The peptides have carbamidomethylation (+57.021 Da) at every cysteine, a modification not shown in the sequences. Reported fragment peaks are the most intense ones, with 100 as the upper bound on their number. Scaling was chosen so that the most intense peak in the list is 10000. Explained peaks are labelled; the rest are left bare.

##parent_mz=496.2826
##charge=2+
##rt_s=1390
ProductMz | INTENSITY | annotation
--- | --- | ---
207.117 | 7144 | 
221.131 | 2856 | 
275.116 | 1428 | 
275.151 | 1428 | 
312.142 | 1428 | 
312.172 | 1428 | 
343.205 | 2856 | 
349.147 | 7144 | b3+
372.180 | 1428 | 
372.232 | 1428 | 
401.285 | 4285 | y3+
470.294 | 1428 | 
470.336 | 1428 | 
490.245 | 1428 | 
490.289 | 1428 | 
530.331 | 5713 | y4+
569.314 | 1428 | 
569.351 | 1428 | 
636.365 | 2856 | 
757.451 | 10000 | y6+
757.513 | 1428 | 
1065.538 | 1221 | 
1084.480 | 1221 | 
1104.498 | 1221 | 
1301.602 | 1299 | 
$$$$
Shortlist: {"AYNLELLR": 0.98}
Modifications: none; Monoisotopic mass: 990.5498 Da; Error: +0.8 ppm; Bond coverage: 4 of 7; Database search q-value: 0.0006; Neutral mass: 990.551 Da

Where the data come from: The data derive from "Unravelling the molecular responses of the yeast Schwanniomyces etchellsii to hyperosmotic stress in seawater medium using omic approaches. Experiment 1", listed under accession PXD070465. Experimental condition: organism: Schwanniomyces etchellsii; strain: CECT 11406; material: yeast cells. Protease for the digest: trypsin. Instrument used: TripleTOF 6600+.